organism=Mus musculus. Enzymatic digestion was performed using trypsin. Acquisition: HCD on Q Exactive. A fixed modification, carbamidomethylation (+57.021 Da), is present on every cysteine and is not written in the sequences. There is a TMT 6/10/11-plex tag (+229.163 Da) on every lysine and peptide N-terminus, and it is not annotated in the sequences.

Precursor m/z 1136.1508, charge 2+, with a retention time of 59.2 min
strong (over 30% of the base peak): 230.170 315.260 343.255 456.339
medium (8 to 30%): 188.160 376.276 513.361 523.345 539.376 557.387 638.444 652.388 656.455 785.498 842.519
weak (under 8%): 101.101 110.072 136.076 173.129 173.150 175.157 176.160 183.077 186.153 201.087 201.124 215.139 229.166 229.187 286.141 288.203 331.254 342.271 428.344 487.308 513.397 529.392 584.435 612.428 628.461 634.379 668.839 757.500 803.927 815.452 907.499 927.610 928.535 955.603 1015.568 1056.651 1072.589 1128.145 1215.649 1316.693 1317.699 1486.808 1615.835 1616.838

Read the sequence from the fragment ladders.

The neutral mass calculated from the precursor m/z 1136.1508 and charge 2+ is 2270.287 Da.

y series read C-terminus first; origin at water plus a proton (19.018):
y1 376.276: +357.258 = K(+229.16)
y2 523.345: +147.069 = F
y3 652.388: +129.043 = E
y4 815.452: +163.064 = Y
y5 928.535: +113.083 = L/I
y6 1015.568: +87.033 = S
y7 1072.589: +57.021 = G
y8 1215.649: +143.060 = E(+14.02)
y9 1316.693: +101.044 = T
y11 1486.808: +170.115 = a gap that could be A + V, or G + L/I
y12 1615.835: +129.027 = E
Beyond the last y ion, up to the whole peptide (MH+): 655.46 = a stretch that the mass alone does not identify

b-ion ladder, read starting at the N-terminus, from a single proton (1.007):
b1 343.255: +342.248 = L/I with the terminal +229.16
b2 456.339: +113.084 = L/I
b3 557.387: +101.048 = T
b4 656.455: +99.068 = V
b5 785.498: +129.043 = E
b6 842.519: +57.021 = G
b7 955.603: +113.084 = L/I
b8 1056.651: +101.048 = T

The peptide matched here is ILTVEGLTE(me)GSLYEFK; its mass is calculated as 2270.282 Da. Note that the steps do not separate L from I.

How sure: 90%
Peak annotations: cleaved tag 230.170 | b1 343.255 | a1 315.260 | b2 456.339 | b3 557.387 | y2 523.345 | y1 376.276 | b3-H2O 539.376 | b6 842.519 | b5 785.498 | b4 656.455 | y3 652.388 | b4-H2O 638.444 | y4 815.452 | b7 955.603 | y9 isotope 1317.699 | y9 1316.693 | a4 628.461 | a3 529.392 | E(me)G internal 201.087 | y6 1015.568 | a2 428.344 | y8 1215.649 | a7 927.610 | y11 1486.808 | imm. Y 136.076 | a5 757.500 | y5 928.535 | y7 1072.589 | b8 1056.651 | y3-H2O 634.379 | TV-CO internal 173.129 | y12 isotope 1616.838 | VEG internal 286.141 | E(me)G-H2O internal 183.077 | LT internal 215.139 | y12 1615.835 | TV internal 201.124